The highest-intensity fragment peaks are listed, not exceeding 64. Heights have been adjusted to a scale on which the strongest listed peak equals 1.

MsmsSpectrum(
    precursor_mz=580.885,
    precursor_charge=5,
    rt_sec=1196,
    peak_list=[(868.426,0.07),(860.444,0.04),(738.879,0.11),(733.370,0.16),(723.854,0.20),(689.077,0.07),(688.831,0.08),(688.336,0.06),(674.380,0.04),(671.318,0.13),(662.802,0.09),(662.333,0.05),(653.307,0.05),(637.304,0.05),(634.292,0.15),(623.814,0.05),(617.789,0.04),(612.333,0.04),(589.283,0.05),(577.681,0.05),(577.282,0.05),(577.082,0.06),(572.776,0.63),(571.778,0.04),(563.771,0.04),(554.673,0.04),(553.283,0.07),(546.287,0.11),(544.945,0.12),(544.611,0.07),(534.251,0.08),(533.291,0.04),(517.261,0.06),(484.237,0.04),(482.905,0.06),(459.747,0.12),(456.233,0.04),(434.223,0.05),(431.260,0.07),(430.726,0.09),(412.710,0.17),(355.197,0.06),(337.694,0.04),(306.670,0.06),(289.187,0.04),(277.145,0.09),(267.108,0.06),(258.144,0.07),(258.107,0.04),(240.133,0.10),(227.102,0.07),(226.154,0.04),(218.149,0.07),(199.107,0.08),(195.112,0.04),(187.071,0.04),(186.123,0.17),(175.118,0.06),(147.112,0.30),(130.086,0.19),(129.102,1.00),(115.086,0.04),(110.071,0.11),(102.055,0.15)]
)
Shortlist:
  [Acetyl]-EGKEKPDQDAEGKAEEKEGEKDAAAAK - high, 90%
PTMs: acetylation on the N-terminus; Bonds covered: 11 of 26; Taxon: Homo sapiens; Observed mass: 2899.389 Da
Fragment ions:
129.102 → y1-H2O
147.112 → y1
723.854 → y14++
130.086 → y1-NH3
102.055 → Imm-E
544.945 → y16+++ 13C
546.287 → y6
430.726 → y9++
544.611 → y16+++
431.260 → y5
218.149 → y2
688.336 → y13++
355.197 → int(EKP)
482.905 → y14+++
577.282 → prec-H2O^5
623.814 → y12++
289.187 → y3
860.444 → y9
674.380 → y7
337.694 → y7++
258.107 → int(AEG)

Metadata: Source organism: Homo sapiens. The sample: method: strong cation exchange fractionation; extract: strong cation exchange peptide fraction; fraction: SCX fraction 4. Cleaved with trypsin. Ion dissociation was performed by HCD.